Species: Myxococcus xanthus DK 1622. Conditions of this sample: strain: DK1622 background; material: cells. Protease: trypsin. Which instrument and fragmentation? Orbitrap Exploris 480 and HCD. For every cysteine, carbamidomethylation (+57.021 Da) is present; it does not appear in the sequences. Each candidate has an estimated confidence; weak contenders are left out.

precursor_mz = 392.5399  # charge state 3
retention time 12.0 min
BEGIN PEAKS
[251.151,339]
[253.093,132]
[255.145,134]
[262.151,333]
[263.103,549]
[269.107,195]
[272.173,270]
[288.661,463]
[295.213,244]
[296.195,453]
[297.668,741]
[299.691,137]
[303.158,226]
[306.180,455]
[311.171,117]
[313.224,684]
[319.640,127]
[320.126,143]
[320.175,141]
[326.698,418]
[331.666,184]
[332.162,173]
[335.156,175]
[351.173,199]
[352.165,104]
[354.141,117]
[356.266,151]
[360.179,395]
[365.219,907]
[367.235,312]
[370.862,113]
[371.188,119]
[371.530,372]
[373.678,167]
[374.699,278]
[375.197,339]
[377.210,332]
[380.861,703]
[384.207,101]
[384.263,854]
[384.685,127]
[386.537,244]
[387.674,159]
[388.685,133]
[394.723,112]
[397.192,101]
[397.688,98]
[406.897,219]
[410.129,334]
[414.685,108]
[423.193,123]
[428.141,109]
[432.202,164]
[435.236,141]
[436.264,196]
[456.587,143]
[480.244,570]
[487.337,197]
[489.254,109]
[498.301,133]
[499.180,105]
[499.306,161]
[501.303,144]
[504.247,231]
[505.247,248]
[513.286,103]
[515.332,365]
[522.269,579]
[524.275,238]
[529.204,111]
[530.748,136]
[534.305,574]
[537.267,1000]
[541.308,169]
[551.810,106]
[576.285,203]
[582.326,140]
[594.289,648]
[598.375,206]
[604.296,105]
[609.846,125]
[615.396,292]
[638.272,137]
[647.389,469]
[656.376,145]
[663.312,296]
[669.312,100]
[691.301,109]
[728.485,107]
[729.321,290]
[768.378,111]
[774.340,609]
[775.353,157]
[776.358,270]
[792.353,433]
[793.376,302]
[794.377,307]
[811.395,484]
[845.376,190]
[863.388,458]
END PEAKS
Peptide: KALAES(-h2o)GGDFAK (80%); or KALAE(-h2o)SGGDFAK (10%)
The site of the modification is ambiguous.
Protein's organism: Myxococcus xanthus
Annotation, taking the likeliest candidate: 295.213 [b3-H2O+], 296.195 [b3-NH3+], 311.171 [b7-H2O++], 313.224 [b3+], 320.126 [internal-GDF], 320.175 [b7++], 332.162 [y7++], 356.266 [a4+], 365.219 [y3+], 367.235 [b4-NH3+], 384.263 [b4+], 386.537 [parent-H2O+++], 387.674 [y8-H2O++], 397.192 [b9-H2O++], 397.688 [b9-NH3++], 423.193 [y9-H2O++], 432.202 [y9++], 480.244 [y4+], 537.267 [y5+], 576.285 [y6-H2O+], 582.326 [b6+], 594.289 [y6+], 663.312 [y7+], 774.340 [y8-H2O+], 792.353 [y8+], 793.376 [b9-H2O+], 794.377 [b9-NH3+], 811.395 [b9+], 845.376 [y9-H2O+], 863.388 [y9+]